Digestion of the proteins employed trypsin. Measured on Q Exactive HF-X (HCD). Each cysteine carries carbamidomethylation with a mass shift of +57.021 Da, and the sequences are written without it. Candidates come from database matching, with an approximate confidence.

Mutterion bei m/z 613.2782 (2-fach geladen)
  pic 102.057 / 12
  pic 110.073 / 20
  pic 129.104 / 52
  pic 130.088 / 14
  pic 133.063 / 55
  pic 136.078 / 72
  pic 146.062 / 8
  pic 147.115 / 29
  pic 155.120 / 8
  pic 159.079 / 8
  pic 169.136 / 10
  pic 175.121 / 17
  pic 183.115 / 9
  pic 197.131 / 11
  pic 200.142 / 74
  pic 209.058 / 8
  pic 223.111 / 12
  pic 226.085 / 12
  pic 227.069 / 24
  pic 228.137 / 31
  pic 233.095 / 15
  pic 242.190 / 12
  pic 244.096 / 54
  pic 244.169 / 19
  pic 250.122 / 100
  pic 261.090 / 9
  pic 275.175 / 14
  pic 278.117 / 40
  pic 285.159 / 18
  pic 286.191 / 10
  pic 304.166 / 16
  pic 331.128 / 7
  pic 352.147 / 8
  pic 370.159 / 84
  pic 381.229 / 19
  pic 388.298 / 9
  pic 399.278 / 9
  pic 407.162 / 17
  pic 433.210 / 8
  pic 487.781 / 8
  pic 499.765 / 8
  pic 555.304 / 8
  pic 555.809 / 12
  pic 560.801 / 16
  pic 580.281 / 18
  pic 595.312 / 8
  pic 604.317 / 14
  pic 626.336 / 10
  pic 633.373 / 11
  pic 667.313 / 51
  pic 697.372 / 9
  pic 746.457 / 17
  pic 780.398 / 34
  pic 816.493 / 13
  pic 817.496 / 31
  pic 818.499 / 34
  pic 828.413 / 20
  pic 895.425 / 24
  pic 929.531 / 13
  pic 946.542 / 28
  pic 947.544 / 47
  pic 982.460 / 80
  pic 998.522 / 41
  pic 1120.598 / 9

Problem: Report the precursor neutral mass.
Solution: It comes to 1224.542 Da, via (m/z − 1.00728) × 2.

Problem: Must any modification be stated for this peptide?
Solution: The answer is no.

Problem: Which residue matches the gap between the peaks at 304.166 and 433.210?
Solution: The residue matching the gap of 129.044 is glutamate (E), residue mass 129.043.

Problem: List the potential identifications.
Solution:
1. DQSDLSFEER	0.99

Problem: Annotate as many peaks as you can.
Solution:
y1+ 175.121
y2+ 304.166
y3+ 433.210
y4+ 580.281
y5+ 667.313
y6+ 780.398
y7+ 895.425
y8+ 982.460
b2+ 244.096
b3+ 331.128
b2-H2O+ 226.085
b2-NH3+ 227.069
immonium E 102.057
Likely interfering peptide: NIGIMAHVDAGK, charge 2, m/z 613.33; its peaks: y1+ 147.115, b2+ 228.137, y3+ 275.175, b3+ 285.159, y6+ 626.336, y7+ 697.372, y8+ 828.413, y10+ 998.522